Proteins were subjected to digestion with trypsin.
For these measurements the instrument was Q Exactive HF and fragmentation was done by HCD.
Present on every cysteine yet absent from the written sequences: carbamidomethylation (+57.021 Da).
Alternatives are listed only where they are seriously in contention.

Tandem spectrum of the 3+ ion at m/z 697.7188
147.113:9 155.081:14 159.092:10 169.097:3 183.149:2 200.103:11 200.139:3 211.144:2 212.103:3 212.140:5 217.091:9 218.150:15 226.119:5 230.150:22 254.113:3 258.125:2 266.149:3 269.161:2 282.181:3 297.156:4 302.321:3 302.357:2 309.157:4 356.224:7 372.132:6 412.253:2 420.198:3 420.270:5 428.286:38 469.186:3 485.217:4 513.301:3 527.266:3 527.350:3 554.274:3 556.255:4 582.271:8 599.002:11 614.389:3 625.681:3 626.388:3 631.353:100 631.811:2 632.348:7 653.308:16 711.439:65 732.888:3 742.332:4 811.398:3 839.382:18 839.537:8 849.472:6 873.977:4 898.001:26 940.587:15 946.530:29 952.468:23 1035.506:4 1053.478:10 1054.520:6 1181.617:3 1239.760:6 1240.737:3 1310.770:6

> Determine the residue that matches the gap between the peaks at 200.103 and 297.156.
Measured gap 97.053 versus residue mass 97.053: a match to proline (P).

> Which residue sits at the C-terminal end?
Lysine, K.

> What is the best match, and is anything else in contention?
AGAPPNCIAWITKPSVPLAK [high]

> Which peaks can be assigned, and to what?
{"147.113": "y1 +K", "218.150": "y2 +A", "428.286": "y4 +PL", "527.350": "y5 +V", "614.389": "y6 +S", "711.439": "y7 +P", "356.224": "y7^2", "839.537": "y8 +K", "420.270": "y8^2", "940.587": "y9 +T", "1239.760": "y11 +WI", "1310.770": "y12 +A", "849.472": "y15^2 +NCI", "898.001": "y16^2 +P", "946.530": "y17^2 +P", "631.353": "y17^3", "200.103": "b3 +AGA", "297.156": "b4 +P", "200.139": "y2-H2O", "269.161": "a4", "169.097": "int. AP", "183.149": "int. PL-CO", "211.144": "int. PL", "212.103": "int. PN", "212.140": "int. TK-H2O", "226.119": "int. GAP", "230.150": "int. TK", "258.125": "int. AW", "266.149": "int. APP", "282.181": "int. PLA", "309.157": "int. PPN", "372.132": "int. PNC", "412.253": "int. KPSV", "469.186": "int. PPNC", "485.217": "int. PNCI", "556.255": "int. PNCIA", "582.271": "int. PPNCI", "653.308": "int. PPNCIA", "742.332": "int. PNCIAW", "159.092": "immonium W"}